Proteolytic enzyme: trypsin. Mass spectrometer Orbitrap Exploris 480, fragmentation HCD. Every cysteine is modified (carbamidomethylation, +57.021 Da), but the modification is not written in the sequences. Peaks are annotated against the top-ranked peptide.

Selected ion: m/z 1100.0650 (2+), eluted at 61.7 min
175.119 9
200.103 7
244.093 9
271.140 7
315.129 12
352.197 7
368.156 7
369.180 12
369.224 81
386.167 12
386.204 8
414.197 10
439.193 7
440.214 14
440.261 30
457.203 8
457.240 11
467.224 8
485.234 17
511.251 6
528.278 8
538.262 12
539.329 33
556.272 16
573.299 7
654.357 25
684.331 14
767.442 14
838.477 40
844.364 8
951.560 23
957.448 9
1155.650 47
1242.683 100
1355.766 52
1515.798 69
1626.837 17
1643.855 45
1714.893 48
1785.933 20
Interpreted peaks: y12 1242.683, y3 369.224, y14 1515.798, y13 1355.766, y16 1714.893, y11 1155.650, y15 1643.855, y8 838.477, y5 539.329, y4 440.261, y6 654.357, y9 951.560, y17 1785.933, y15-NH3 1626.837, b6 485.234, b7 556.272, y7 767.442, b8 684.331, b7-H2O 538.262, GEGA internal 315.129, a6 457.240, b5 414.197, y1 175.119, GEG internal 244.093, b10 957.448, a7 528.278, b9 844.364, b6-H2O 467.224, a5 386.204, AAQ internal 271.140, y3-NH3 352.197, AQ internal 200.103
Peptide: VGEGAAAQCISGFIALDVAPPR - 99%
Modifications: only the fixed ones; Calculated monoisotopic mass: 2198.1154 Da; Mass error: +0.0 ppm; Bonds covered: 15 of 21; Measured neutral mass: 2198.115 Da